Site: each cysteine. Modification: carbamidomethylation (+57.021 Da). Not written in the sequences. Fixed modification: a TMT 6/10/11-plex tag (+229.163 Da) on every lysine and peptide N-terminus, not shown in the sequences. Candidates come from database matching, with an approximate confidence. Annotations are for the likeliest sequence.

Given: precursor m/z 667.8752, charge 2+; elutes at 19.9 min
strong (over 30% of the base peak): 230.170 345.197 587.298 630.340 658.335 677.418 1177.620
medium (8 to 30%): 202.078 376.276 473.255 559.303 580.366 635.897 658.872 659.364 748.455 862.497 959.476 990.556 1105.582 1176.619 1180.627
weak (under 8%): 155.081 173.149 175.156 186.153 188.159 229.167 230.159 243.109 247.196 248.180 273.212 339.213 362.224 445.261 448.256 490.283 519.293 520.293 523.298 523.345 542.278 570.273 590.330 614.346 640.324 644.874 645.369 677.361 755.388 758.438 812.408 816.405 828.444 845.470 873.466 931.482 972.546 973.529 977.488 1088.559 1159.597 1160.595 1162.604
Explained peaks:
155.08	internal-PG
230.17	tag ion
243.11	internal-QN
339.21	y4++
345.20	b1
376.28	y1
445.26	a2
473.26	b2
523.35	y2
559.30	a3
570.27	b3-NH3
580.37	y3
587.30	b3
630.34	a4
640.32	b4-H2O
658.34	b4
658.87	parent-H2O++
659.36	parent-NH3++
677.42	y4
748.46	y5
755.39	b5
812.41	b6
845.47	y6-NH3
862.50	y6
931.48	a7
959.48	b7
973.53	y7-NH3
990.56	y7
Ranked matches:
#1 DQNAPGFK [0.99]
Mods: only the fixed ones
Calculated monoisotopic mass: 1333.7396 Da
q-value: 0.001
Protein: dTDP-4-dehydrorhamnose 3,5-epimerase (rfbC, A0A411DJP0)

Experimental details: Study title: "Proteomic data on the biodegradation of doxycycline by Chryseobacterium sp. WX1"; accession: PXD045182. This sample is of Chryseobacterium sp. P567 origin. Digestion of the proteins employed trypsin. Spectra were acquired by HCD fragmentation; the instrument was Orbitrap Exploris 480.